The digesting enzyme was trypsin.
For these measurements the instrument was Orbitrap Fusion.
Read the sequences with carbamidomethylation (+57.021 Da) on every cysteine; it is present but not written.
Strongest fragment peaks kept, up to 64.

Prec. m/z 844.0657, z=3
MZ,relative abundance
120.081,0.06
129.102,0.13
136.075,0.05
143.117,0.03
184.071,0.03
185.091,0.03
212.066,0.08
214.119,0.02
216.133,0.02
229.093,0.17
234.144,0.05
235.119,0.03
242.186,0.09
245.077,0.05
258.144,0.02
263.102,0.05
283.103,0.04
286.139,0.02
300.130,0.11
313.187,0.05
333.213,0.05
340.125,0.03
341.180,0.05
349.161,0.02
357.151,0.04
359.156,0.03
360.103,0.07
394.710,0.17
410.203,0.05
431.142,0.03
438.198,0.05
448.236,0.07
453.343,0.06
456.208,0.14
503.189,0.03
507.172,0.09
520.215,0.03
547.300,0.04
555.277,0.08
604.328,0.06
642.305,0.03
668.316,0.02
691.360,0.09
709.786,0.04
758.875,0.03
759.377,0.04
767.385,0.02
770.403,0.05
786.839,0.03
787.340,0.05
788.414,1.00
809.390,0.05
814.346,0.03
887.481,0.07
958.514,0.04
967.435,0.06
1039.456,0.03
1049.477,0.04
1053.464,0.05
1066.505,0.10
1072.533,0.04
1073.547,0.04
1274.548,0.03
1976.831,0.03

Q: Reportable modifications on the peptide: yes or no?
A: No, there is none to report.

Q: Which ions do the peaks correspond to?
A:
y8	788.41
y8^2	394.71
b2	229.09
internal PSGVD	456.21
y1-H2O	129.10
b3	300.13
b10	1066.51
internal FDED	507.17
y7	691.36
b2-NH3	212.07
internal PSGVDV	555.28
y4	448.24
internal DED	360.10
y9	887.48
b9	967.44
immonium F	120.08
y6	604.33
internal DE	245.08
internal FD	263.10
internal NVV	313.19
y8-H2O	770.40
internal VPSG	341.18
immonium Y	136.08
b14^2 iso1	787.34
y2	234.14
y3	333.21
internal PHNVV	547.30
b4	357.15
b3-NH3	283.10
b10-NH3	1049.48
y11	1073.55
y10	958.51
b4-NH3	340.13
b14^2	786.84
internal PS	185.09
internal DEDA	431.14
internal SGVD	359.16
b5-NH3	503.19
b5	520.22
internal PH	235.12
internal NV	214.12
internal PHN	349.16
y2-H2O	216.13
internal DAV	286.14

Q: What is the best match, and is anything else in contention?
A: NNAGYPHNVVFDEDAVPSGVDVSK (0.99)

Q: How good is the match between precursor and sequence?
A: Theoretical m/z 844.0663; mass error -0.8 ppm.